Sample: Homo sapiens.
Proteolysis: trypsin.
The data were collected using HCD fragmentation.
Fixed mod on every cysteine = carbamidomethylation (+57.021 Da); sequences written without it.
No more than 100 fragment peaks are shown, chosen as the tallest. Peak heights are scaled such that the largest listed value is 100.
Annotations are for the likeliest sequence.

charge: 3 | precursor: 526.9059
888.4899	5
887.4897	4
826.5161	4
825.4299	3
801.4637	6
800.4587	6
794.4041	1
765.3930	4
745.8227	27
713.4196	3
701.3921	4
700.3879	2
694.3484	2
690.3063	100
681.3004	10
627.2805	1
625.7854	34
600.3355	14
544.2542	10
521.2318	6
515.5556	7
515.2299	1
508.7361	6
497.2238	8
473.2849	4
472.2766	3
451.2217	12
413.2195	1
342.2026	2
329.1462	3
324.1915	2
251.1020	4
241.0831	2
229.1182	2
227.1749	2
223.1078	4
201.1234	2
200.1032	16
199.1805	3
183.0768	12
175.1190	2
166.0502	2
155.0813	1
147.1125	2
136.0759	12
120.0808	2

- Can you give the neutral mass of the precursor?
  By the relation M = (m/z − 1.00728) × 3, M is 1577.696 Da.

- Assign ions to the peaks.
  * 120.0808 = imm. F
* 136.0759 = imm. Y
* 175.1190 = y1
* 183.0768 = b2-NH3
* 200.1032 = b2
* 329.1462 = b3
* 451.2217 = y6^2+
* 508.7361 = y7^2+
* 521.2318 = parent-NH3^3+
* 544.2542 = y8^2+
* 625.7854 = y9^2+
* 681.3004 = y10-H2O^2+
* 690.3063 = y10^2+
* 745.8227 = y11-NH3^2+

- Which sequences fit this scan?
  AQEYADFMERYR
Confidence: 99%

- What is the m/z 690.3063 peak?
  Peak at m/z 690.3063, assigned y10^2+: the last 10 residues (EYADFMERYR), charge 2+.

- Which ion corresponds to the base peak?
  The m/z 690.3063 peak is y10^2+, meaning the last 10 residues (EYADFMERYR), charge 2+.